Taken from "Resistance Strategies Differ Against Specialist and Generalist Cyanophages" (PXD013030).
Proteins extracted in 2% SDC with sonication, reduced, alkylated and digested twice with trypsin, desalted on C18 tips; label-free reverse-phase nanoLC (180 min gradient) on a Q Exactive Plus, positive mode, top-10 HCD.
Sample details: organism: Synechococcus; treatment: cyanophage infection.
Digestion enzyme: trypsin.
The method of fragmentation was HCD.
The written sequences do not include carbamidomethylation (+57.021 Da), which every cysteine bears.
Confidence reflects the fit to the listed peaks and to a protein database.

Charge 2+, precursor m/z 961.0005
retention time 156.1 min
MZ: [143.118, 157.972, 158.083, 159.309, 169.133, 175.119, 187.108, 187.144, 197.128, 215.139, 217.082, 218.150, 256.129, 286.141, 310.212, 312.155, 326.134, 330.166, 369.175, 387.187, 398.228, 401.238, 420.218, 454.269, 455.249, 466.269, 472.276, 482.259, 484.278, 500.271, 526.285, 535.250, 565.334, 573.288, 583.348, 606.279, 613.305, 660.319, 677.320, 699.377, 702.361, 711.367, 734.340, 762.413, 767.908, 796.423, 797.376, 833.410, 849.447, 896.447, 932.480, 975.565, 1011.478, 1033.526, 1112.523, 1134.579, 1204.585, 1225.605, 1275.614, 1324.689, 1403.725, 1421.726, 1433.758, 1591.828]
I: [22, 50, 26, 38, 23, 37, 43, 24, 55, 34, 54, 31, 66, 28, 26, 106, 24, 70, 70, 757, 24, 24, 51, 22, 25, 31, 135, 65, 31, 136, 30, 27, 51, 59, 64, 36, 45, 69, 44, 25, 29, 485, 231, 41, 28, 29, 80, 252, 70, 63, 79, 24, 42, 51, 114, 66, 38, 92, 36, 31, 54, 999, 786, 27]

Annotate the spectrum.
y(2) at 218.15, y(5) at 573.29, y(6) at 660.32, y(7) at 797.38, y(8) at 896.45, y(9) at 1011.48, y(10) at 1112.52, y(11) at 1225.61, y(11)²⁺ at 613.31, y(13) at 1421.73, y(13)²⁺ at 711.37, y(14)²⁺ at 767.91, y(15) at 1591.83, y(15)²⁺ at 796.42, b(2) at 217.08, b(3) at 330.17, b(4) at 387.19, b(5) at 500.27, y(13)-H2O at 1403.73, y(13)-H2O²⁺ at 702.36, b(3)-H2O at 312.16, b(4)-H2O at 369.18, b(5)-H2O at 482.26, a(5) at 472.28, internal-PV-CO at 169.13, internal-TL-CO at 187.14, internal-PV at 197.13, internal-TL at 215.14, internal-IPV at 310.21, internal-PVITD at 526.29

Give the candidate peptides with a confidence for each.
DTLGIPVITDVHSPEEAK
How sure: 99%

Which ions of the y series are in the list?
y2, y5, y6, y7, y8, y9, y10, y11, y13, y14 and y15.

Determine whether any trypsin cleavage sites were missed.
There are none.

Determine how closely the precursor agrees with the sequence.
Against the calculated m/z of 960.9993, the error is +1.3 ppm.

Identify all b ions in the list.
b2, b3, b4 and b5.